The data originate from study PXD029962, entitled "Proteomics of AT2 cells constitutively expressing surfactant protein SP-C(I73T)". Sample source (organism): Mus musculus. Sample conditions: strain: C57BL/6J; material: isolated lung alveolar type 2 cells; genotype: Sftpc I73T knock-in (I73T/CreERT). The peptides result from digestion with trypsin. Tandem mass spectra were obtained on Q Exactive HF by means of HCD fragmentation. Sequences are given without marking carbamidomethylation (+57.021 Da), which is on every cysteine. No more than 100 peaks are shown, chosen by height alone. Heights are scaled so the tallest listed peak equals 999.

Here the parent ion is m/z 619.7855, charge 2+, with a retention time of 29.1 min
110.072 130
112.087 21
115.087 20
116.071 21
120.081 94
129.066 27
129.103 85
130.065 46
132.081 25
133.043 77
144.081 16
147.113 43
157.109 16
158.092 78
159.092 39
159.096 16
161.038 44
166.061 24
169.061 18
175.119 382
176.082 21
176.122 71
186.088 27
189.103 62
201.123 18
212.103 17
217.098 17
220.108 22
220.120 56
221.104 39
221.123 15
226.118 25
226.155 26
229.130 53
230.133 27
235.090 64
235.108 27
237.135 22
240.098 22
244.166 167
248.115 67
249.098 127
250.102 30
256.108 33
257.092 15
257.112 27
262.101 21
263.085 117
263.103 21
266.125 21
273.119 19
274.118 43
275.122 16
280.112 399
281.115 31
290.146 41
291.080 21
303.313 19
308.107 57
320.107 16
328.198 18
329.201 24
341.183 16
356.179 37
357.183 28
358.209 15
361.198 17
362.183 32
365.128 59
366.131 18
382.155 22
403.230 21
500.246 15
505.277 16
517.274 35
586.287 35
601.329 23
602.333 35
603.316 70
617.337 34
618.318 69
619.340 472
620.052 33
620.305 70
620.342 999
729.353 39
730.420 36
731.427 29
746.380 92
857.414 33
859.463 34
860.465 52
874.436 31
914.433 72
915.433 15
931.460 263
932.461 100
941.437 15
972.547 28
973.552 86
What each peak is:
a2+ 280.112
y1+ 175.119
y8+ 931.460
y8+ 13C 932.461
imm(F) 120.081
y6+ 746.380
y1-NH3+ 158.092
a1+ 133.043
y8-NH3+ 914.433
y1+ 13C 176.122
b3+ 365.128
b2+ 308.107
y2+ 290.146
y6-NH3+ 729.353
y4+ 517.274
y7-NH3+ 857.414
y7+ 874.436
a2+ 13C 281.115
internal GQ 186.088
y3+ 403.230
imm(R-NH3) 112.087
y2-NH3+ 273.119
b3+ 13C 366.131
y1-H2O+ 157.109
y1-NH3+ 13C 159.096
y4-NH3+ 500.246
y8-NH3+ 13C 915.433
ID: CFGQQTNLDR
Est. probability: 99%
Mods: only the fixed ones
Molecular formula: C50H79N17O18S
Monoisotopic mass: 1237.5510 Da
Mass error: +4.4 ppm
Explained intensity: 34%
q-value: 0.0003
Order taken from the database: C1-F2, Q5-T6